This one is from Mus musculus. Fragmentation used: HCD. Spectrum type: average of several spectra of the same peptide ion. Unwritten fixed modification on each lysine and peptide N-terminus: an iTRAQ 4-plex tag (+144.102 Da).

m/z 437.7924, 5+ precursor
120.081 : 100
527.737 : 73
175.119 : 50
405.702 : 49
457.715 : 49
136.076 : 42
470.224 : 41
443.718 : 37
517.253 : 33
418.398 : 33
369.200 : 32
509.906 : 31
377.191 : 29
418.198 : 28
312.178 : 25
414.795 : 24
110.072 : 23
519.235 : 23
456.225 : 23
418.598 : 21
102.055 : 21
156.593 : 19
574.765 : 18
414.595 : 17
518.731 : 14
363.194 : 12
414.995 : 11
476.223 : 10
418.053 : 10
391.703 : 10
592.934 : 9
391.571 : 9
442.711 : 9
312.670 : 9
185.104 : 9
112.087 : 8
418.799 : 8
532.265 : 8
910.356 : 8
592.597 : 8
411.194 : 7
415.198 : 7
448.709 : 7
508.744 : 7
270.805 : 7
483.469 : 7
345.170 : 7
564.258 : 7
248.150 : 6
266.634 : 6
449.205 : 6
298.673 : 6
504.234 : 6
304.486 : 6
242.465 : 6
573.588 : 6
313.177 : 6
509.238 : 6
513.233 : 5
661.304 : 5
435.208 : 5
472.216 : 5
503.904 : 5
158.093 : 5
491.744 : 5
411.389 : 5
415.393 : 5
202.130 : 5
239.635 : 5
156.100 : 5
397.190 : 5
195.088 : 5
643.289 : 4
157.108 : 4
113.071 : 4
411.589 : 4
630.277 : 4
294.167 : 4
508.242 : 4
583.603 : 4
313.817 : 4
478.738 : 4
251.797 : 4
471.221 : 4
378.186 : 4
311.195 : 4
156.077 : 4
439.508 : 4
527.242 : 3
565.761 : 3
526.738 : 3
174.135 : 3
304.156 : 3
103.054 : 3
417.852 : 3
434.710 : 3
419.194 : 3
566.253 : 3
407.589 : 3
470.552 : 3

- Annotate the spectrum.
  y1 (175.119) | y2 (312.178) | y2 2+ (156.593) | y3 (369.200) | y3 2+ (185.104) | y4 (532.265) | y4 2+ (266.634) | y5 (661.304) | b1 (202.130) | b3 2+ (248.150) | b4 2+ (312.670) | b5 2+ (377.191) | b5 3+ (251.797) | b6 2+ (405.702) | b6 3+ (270.805) | b7 2+ (470.224) | b7 3+ (313.817) | b8 2+ (527.737) | y1-H2O (157.108) | y1-NH3 (158.093) | y2-H2O (294.167) | y5-H2O (643.289) | y7-H3PO4 2+ (443.718) | y8-H3PO4 2+ (517.253) | y9-H3PO4 2+ (574.765) | b3-NH3 2+ (239.635) | b4-NH3 2+ (304.156) | b6-NH3 2+ (397.190) | b8-H2O 2+ (518.731) | a1 (174.135) | a2 (311.195) | parent-H3PO4 5+ (418.198) | internal-GH (195.088) | internal-REE (415.198) | internal-REEG (472.216) | imm. E (102.055) | imm. H (110.072) | imm. R-NH3 (112.087) | imm. F (120.081) | imm. Y (136.076) | b4 2+ isotope (313.177) | parent-H3PO4 5+ isotope (418.398) | parent-H3PO4 5+ 2nd isotope (418.598) | parent-H3PO4 5+ 3rd isotope (418.799)

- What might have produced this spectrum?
  GHREEGEDFS[Phospho]REYGHR [secure, 99%]

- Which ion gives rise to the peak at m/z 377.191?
  The peak at m/z 377.191 is assigned to b5 2+, which represents the first 5 residues (GHREE), charge 2+.

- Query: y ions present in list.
  y1, y2, y3, y4 and y5.